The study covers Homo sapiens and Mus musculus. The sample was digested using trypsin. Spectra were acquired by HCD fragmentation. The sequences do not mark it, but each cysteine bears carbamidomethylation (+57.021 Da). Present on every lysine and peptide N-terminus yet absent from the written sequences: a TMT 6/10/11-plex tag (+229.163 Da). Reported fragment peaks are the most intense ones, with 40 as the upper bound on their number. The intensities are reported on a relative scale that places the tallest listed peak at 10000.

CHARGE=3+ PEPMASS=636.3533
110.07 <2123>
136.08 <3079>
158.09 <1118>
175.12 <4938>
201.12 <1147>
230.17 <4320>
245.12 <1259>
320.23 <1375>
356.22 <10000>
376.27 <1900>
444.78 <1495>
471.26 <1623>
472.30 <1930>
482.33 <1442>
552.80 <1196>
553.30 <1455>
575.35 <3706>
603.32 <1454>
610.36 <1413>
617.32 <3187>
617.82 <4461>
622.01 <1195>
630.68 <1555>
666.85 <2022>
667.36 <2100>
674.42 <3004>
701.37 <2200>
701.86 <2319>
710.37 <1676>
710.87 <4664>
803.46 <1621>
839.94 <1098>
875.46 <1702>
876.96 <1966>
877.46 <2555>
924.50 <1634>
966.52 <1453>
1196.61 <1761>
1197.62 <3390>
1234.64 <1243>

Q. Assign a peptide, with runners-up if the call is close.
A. LRPDTEYEVSLISR, probability 99%

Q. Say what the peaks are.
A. 136.08 is imm. Y, 158.09 is y1-NH3, 175.12 is y1, 201.12 is SL internal, 230.17 is tag ion, 245.12 is y2-NH3, 356.22 is b4(2+), 471.26 is b6(2+), 482.33 is b2-NH3, 552.80 is b7(2+), 553.30 is b7(2+) 13C, 575.35 is y5, 617.32 is b8(2+), 617.82 is b8(2+) 13C, 630.68 is parent-NH3(3+), 666.85 is b9(2+), 667.36 is b9(2+) 13C, 674.42 is y6, 701.37 is b10-H2O(2+), 701.86 is b10-H2O(2+) 13C, 710.37 is b10(2+), 803.46 is y7, 924.50 is b6-NH3, 966.52 is y8, 1196.61 is y10

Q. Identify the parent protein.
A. Tenascin (Tnc, Q80YX1, Mus musculus), residues 863 to 876.

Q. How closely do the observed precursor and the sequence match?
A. The computed m/z is 636.3527; the error is therefore +0.9 ppm.

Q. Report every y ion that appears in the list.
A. y1, y5, y6, y7, y8 and y10.